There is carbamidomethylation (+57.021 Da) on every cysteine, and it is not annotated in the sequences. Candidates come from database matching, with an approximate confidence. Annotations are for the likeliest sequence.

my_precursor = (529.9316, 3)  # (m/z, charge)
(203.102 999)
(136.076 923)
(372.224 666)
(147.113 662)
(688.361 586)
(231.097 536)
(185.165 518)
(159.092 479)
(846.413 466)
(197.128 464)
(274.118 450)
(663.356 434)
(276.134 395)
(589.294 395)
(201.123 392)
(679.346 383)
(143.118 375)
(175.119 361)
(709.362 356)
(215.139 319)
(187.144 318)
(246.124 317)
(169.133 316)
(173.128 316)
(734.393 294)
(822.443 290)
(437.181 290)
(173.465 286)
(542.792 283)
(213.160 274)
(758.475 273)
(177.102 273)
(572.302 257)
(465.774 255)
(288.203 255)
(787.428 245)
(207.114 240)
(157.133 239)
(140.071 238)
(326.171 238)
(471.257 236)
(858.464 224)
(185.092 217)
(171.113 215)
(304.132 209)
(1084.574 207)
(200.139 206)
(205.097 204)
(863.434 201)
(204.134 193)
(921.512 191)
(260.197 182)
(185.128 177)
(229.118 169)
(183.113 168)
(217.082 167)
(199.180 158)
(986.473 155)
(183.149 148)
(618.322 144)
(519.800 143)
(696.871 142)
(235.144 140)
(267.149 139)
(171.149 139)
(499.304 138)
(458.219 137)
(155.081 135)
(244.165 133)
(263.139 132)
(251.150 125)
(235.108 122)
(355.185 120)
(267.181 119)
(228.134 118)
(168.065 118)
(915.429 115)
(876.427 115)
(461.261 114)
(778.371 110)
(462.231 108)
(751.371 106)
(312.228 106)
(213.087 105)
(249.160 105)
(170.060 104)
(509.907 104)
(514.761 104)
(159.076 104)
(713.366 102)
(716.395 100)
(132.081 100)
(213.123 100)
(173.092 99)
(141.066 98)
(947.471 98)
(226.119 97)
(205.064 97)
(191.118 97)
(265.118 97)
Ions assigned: 147.113 y1 +K, 372.224 y4 +PGA, 572.302 y6 +AE, 709.362 y7 +H, 355.185 y7²⁺, 822.443 y8 +L, 921.512 y9 +V, 461.261 y9²⁺, 1084.574 y10 +Y, 542.792 y10²⁺, 679.346 y12²⁺ +SW, 231.097 b2 +TE, 200.139 y2-H2O, 201.123 y2-NH3, 213.087 b2-H2O, 203.102 a2, 226.119 internal-PGA, 437.181 internal-SWY, 136.076 immonium Y, 159.092 immonium W
Interpretation: TESWYVLHAEPGAK [very strong]
Modifications: none
Molecular formula: C73H106N18O22
Monoisotopic mass: 1586.7729 Da
Mass error: +0.0 ppm
Matched intensity: 31%
Neutral mass: 1586.773 Da
Order not fixed by the main ion series: T1-E2, S3-W4, A9-E10, P11-A13

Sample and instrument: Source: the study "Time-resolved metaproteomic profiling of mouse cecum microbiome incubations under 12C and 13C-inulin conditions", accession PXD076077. The digesting enzyme was trypsin. Note that the data were acquired on Orbitrap Fusion with HCD fragmentation.